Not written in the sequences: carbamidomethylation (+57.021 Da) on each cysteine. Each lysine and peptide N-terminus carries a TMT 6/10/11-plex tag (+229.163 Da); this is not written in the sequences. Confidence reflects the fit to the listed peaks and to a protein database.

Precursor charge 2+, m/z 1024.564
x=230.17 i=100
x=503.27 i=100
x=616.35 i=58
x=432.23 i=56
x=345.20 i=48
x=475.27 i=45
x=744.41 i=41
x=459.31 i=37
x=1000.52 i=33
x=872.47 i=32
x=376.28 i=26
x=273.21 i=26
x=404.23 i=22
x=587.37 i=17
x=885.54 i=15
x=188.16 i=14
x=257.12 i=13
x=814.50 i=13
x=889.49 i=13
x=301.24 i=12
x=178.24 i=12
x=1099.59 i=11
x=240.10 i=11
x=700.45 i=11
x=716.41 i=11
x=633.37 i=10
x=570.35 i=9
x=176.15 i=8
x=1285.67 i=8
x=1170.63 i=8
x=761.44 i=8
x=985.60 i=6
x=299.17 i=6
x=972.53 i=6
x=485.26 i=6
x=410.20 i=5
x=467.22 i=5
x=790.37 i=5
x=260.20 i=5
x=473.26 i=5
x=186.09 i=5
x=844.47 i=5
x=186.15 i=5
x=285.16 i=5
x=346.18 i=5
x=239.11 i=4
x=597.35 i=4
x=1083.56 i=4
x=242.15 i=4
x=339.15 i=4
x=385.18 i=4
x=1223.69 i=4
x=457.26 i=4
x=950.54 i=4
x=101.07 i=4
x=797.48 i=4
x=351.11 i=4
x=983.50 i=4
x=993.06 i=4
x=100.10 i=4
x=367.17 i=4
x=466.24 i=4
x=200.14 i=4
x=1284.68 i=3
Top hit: DSAIQQQVANLQM[Oxidation]K
Assignment confidence: 99%
Molecular formula: C81[13C]8H152N22[15N]2O28S
Theoretical neutral mass: 2047.1138 Da
Explained intensity: 76%
Cleavages seen: 11 of 13
From protein: Cytoplasmic dynein 1 heavy chain 1 (DYNC1H1, Q14204)
Position in protein: 1229-1242
Neutral mass: 2047.113 Da
Stretches of unproven order: L11-M13
Explained peaks:
x=230.17 i=100 ann=intact tag
x=503.27 i=100 ann=b(3)
x=616.35 i=58 ann=b(4)
x=432.23 i=56 ann=b(2)
x=345.20 i=48 ann=b(1)
x=475.27 i=45 ann=a(3)
x=744.41 i=41 ann=b(5)
x=459.31 i=37 ann=y(2)-CH4SO
x=1000.52 i=33 ann=b(7)
x=872.47 i=32 ann=b(6)
x=376.28 i=26 ann=y(1)
x=273.21 i=26 ann=unassigned
x=404.23 i=22 ann=a(2)
x=587.37 i=17 ann=y(3)-CH4SO
x=885.54 i=15 ann=y(6)-CH4SO
x=188.16 i=14 ann=unassigned
x=257.12 i=13 ann=int(QQ)
x=814.50 i=13 ann=y(5)-CH4SO
x=889.49 i=13 ann=unassigned
x=301.24 i=12 ann=unassigned
x=178.24 i=12 ann=unassigned
x=1099.59 i=11 ann=b(8)
x=240.10 i=11 ann=unassigned
x=700.45 i=11 ann=y(4)-CH4SO
x=716.41 i=11 ann=a(5)
x=633.37 i=10 ann=unassigned
x=570.35 i=9 ann=unassigned
x=176.15 i=8 ann=unassigned
x=1285.67 i=8 ann=unassigned
x=1170.63 i=8 ann=b(9)
x=761.44 i=8 ann=unassigned
x=985.60 i=6 ann=unassigned
x=299.17 i=6 ann=int(QVA)
x=972.53 i=6 ann=a(7)
x=485.26 i=6 ann=b(3)-H2O
x=410.20 i=5 ann=unassigned
x=467.22 i=5 ann=unassigned
x=790.37 i=5 ann=unassigned
x=260.20 i=5 ann=unassigned
x=473.26 i=5 ann=unassigned
x=186.09 i=5 ann=int(AN)
x=844.47 i=5 ann=a(6)
x=186.15 i=5 ann=unassigned
x=285.16 i=5 ann=int(VAN)
x=346.18 i=5 ann=unassigned
x=239.11 i=4 ann=unassigned
x=597.35 i=4 ann=unassigned
x=1083.56 i=4 ann=unassigned
x=242.15 i=4 ann=int(IQ)
x=339.15 i=4 ann=unassigned
x=385.18 i=4 ann=int(QQQ)
x=1223.69 i=4 ann=unassigned
x=457.26 i=4 ann=unassigned
x=950.54 i=4 ann=unassigned
x=101.07 i=4 ann=unassigned
x=797.48 i=4 ann=unassigned
x=351.11 i=4 ann=unassigned
x=983.50 i=4 ann=b(7)-NH3
x=993.06 i=4 ann=unassigned
x=100.10 i=4 ann=unassigned
x=367.17 i=4 ann=unassigned
x=466.24 i=4 ann=unassigned
x=200.14 i=4 ann=unassigned
x=1284.68 i=3 ann=b(10)

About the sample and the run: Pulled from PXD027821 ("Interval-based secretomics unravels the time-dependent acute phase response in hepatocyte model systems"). Sample species: Homo sapiens. Enzymatic digestion was performed using trypsin. The peptides were measured on Q Exactive.